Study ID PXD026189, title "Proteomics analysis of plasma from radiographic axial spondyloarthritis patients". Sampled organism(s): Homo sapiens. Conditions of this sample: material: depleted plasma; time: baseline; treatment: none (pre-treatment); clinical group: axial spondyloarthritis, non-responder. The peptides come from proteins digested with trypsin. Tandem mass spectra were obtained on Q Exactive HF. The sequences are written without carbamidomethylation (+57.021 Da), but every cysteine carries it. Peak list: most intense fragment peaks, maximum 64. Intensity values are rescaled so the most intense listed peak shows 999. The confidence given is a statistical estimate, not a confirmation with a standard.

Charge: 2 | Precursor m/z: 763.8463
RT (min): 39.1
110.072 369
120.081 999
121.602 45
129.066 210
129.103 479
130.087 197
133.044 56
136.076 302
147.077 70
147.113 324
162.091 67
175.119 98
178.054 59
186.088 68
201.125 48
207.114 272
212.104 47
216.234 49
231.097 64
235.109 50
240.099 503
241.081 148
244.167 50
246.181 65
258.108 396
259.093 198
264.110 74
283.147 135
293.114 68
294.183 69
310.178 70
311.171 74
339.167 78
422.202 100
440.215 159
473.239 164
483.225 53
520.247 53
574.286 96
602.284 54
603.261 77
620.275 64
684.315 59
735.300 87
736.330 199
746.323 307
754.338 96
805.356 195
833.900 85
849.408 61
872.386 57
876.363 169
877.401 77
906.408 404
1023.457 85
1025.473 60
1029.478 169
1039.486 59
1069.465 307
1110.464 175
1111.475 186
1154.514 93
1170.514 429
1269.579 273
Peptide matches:
#1 EQVTYTCATYYK (prob. 99%)
Intensity explained: 45%
Protein match: Complement factor H (CFH, P08603)
Location: 1012-1023
Organism: Homo sapiens
Measured neutral mass: 1525.678 Da
Order taken from the database: E1-Q2, C7-A8
Peak identities: {"y1": 147.113, "y2": 310.178, "y3": 473.239, "y4": 574.286, "y6": 805.356, "y7": 906.408, "y8": 1069.465, "y9": 1170.514, "y10": 1269.579, "b2": 258.108, "y1-H2O": 129.103, "y1-NH3": 130.087, "b2-H2O": 240.099, "b2-NH3": 241.081, "b3-H2O": 339.167, "b4-H2O": 440.215, "imm. C(cam)": 133.044, "imm. Y": 136.076}